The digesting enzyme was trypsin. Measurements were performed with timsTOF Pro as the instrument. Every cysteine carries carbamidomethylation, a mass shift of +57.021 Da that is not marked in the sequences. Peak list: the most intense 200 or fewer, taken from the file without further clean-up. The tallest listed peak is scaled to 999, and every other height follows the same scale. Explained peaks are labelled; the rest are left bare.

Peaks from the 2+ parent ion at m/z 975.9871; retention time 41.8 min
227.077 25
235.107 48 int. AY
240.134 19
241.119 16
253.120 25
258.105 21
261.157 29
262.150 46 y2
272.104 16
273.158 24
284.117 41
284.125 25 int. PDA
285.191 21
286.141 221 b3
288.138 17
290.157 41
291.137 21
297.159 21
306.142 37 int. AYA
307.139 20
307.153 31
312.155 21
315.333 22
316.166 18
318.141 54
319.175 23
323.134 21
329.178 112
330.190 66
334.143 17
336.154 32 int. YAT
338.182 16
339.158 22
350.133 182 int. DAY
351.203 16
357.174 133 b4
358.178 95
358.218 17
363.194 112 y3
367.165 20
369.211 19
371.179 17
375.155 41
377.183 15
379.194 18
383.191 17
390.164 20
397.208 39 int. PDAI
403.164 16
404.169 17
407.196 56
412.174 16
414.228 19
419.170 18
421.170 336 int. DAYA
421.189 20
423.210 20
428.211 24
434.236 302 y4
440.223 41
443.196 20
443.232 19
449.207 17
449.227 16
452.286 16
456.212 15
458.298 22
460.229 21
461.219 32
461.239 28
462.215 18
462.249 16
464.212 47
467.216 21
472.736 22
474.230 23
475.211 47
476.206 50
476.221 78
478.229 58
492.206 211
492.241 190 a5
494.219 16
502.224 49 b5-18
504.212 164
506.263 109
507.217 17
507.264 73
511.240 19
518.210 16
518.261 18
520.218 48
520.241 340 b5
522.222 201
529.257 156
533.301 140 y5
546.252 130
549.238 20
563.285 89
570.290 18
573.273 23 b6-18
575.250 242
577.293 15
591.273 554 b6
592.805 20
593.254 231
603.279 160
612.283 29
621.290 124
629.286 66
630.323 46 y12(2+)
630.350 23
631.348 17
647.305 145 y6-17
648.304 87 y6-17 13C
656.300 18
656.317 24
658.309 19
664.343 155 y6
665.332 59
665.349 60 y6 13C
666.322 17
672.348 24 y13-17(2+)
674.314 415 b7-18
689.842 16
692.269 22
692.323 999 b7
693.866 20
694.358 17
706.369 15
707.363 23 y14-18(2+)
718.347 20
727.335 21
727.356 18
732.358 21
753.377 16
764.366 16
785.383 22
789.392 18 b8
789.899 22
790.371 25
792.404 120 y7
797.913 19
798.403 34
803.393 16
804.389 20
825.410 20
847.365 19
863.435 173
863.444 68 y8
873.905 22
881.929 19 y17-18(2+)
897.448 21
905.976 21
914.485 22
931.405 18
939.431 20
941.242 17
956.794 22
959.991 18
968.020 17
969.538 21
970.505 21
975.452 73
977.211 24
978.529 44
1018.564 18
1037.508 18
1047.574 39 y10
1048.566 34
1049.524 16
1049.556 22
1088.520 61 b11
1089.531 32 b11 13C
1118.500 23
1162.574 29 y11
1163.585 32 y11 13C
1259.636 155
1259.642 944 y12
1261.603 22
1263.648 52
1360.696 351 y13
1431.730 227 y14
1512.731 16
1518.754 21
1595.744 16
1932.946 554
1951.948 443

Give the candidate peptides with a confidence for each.
1. AVDAYATPDAIAQMVATSR | almost certain

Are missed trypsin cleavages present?
No.

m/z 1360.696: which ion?
The peak at m/z 1360.696 is the ion y13, which here means the last 13 residues (TPDAIAQMVATSR), charge 1+.

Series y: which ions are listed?
y2, y3, y4, y5, y6, y7, y8, y10, y11, y12, y13 and y14.